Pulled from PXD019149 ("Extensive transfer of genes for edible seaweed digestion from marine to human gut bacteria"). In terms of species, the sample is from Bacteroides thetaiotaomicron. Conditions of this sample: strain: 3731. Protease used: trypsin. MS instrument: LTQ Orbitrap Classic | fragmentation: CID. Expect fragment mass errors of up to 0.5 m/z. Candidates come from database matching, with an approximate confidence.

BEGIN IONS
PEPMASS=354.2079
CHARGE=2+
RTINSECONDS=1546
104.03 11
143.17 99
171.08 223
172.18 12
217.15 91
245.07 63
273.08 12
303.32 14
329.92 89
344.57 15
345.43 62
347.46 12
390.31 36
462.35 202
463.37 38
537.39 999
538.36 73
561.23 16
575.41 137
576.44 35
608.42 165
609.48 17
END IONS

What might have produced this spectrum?
VAFSGVK (confident, 99%)

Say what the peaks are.
ion	m/z
a2+	143.17
b2+	171.08
y3+	303.32
precursor-H2O++	345.43
y4+	390.31
b5+	462.35
b5+ 13C	463.37
y5+	537.39
y5+ 13C	538.36
y6+	608.42
y6+ 13C	609.48

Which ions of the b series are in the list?
b2 and b5.

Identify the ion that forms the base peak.
Assignment for m/z 537.39: y5+, i.e. the last 5 residues (FSGVK), charge 1+.